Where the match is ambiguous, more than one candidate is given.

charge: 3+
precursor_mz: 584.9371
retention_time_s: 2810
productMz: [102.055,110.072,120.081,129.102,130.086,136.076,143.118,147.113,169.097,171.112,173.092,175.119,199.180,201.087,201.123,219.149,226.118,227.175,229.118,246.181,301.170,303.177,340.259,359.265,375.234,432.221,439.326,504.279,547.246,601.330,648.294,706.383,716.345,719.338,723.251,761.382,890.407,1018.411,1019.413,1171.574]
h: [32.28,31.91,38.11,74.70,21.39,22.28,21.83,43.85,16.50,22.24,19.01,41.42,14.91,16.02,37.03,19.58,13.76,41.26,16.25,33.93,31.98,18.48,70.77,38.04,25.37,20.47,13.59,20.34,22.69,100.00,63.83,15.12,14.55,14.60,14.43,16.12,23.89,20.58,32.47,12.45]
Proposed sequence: DKTEELM[Oxidation]ELTDEQR
Confidence: 0.99
Chemical formula: C70H117N19O31S
Error: +0.6 ppm
Matched intensity: 22%
Backbone bonds with an ion: 8 of 13
Measured neutral mass: 1751.789 Da
Labelled peaks:
648.294	y5
175.119	y1
102.055	immonium E
547.246	y4
432.221	y3
173.092	b3++
303.177	y2
761.382	y6
716.345	b6
226.118	b2-H2O

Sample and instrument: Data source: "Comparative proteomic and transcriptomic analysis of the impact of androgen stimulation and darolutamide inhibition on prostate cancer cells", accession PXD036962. Species: Homo sapiens. VCaP cells lysed in 5% SDS, trypsin digestion (S-trap), high-pH reverse phase fractionation into 6 fractions, 2 h nanoLC-MS/MS on Q Exactive Plus, label-free quantification with MaxQuant. Recorded for this sample: strain: VCaP; material: prostate cancer cell line. Enzyme used for proteolysis: trypsin. Fragmentation was carried out by HCD, with Q Exactive Plus as the instrument.